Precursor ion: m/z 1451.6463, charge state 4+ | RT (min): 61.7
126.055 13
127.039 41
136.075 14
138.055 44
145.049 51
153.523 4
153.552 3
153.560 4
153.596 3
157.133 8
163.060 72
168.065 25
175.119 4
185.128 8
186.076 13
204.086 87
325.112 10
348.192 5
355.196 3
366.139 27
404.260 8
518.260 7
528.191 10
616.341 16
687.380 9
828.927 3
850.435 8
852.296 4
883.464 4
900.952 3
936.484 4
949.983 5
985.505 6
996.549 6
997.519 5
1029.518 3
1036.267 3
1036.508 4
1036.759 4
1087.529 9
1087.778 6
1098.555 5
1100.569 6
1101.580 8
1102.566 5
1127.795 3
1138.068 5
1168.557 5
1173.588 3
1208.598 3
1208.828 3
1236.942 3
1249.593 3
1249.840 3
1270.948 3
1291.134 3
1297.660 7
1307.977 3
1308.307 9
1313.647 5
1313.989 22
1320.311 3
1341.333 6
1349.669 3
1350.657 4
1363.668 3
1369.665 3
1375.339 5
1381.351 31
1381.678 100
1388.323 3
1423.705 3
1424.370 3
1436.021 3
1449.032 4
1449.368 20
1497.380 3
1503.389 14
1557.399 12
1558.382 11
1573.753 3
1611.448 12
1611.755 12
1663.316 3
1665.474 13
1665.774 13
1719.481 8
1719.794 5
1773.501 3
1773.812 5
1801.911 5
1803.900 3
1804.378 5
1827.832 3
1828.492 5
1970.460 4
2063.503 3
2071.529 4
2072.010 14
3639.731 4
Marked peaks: 175.119 y1 +R, 404.260 y3 +TK, 616.341 y5 +PD, 687.380 y6 +A, 850.435 y7 +Y, 997.519 y8 +F, 1098.555 y9 +T, 185.128 b2 +AL, 348.192 b3 +Y, 883.464 b8, 996.549 b9 +I, 1297.660 b11 +WD, 949.983 b17++, 985.505 b18++ +A, 1102.566 b20++ +SF, 1138.068 b21++ +A, 1173.588 b22++ +A, 518.260 b5-H2O, 1208.598 b23-NH3++, 157.133 a2, 138.055 HexNAc fragment oxonium, 168.065 HexNAc-2H2O oxonium, 186.076 HexNAc-H2O oxonium, 204.086 HexNAc oxonium, 366.139 HexHexNAc oxonium, 528.191 Hex2HexNAc oxonium, 1036.267 Y1++++, 1313.647 Y0+++, 1381.351 Y1+++, 1449.032 Y2+++, 2071.529 Y1++, 136.075 Y immonium, 1381.678 Y1+++ isotope
Rank 1: ALYSTPIHIWDKETGSVASFAASFN(+1864.63)FTFYAPDTKR 0.90
Modified residues: an N-glycan of composition HexNAc2Hex9 on N25
Formula: C254H380N46O108
Theoretical neutral mass: 5802.5657 Da
Precursor mass error: -1.7 ppm
Explained intensity: 48%
Bond coverage: 17 of 34
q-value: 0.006
Protein match: Lectin (LE1, P05046)
Residues: 83-117
Species: Glycine max
Order not fixed by the main ion series: A1-L2, S4-H8, W10-D11, K12-V17, S19-F20, S23-F26, P31-D32, T33-K34

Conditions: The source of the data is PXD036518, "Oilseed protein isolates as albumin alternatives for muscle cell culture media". The study tests bulk oilseed protein isolates from rapeseed, cottonseed and soybean as cheap replacements for recombinant albumin in serum-free media for bovine muscle stem cells. The isolates were characterized by shotgun proteomics to relate their protein composition to their function in culture. Experimental condition: organism: Glycine max; material: soybean protein isolate; extract: alkaline extraction, acid precipitation, soluble at pH 7.2, ultrafiltration 3 kDa. Protease used: trypsin. Fragment spectra were generated by HCD and measured on Orbitrap Exploris 480.